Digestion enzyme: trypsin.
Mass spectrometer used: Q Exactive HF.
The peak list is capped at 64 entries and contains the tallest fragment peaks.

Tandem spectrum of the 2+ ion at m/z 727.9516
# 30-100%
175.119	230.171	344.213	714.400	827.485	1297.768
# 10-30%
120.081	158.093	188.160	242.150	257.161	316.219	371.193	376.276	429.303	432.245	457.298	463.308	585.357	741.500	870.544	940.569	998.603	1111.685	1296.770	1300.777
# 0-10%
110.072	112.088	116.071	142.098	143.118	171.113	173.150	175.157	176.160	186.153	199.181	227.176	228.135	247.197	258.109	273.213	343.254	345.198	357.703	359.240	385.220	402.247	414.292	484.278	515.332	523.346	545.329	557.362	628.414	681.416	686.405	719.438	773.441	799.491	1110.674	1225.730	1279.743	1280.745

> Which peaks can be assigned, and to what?
175.12: y1 +R | 402.25: y4 +GAV | 515.33: y5 +I | 628.41: y6 +L | 741.50: y7 +I | 870.54: y8 +E | 998.60: y9 +Q | 1111.69: y10 +L | 344.21: b1 +[TMT6plex]-N | 457.30: b2 +L | 585.36: b3 +Q | 714.40: b4 +E | 827.49: b5 +I | 940.57: b6 +L | 1110.67: b8 +IG | 158.09: y1-NH3 | 257.16: y2-NH3 | 385.22: y4-NH3 | 316.22: a1 | 429.30: a2 | 557.36: a3 | 686.41: a4 | 799.49: a5 | 719.44: parent-NH3^2+ | 143.12: int IG-CO | 171.11: int IG | 199.18: int IL-CO | 227.18: int IL | 228.14: int GAV | 242.15: int LQ | 258.11: int QE | 371.19: int LQE | 484.28: int LQEI | 112.09: R-NH3 immonium | 230.17: intact tag

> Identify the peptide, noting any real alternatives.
{"[TMT6plex]-NLQEILIGAVR": 0.99}

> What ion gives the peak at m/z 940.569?
The ion observed at m/z 940.569 is b6. It represents the first 6 residues (NLQEIL), charge 1+.

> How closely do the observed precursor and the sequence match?
The calculated m/z equals 727.9483; accordingly, the error equals +4.6 ppm.

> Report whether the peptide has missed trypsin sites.
None present.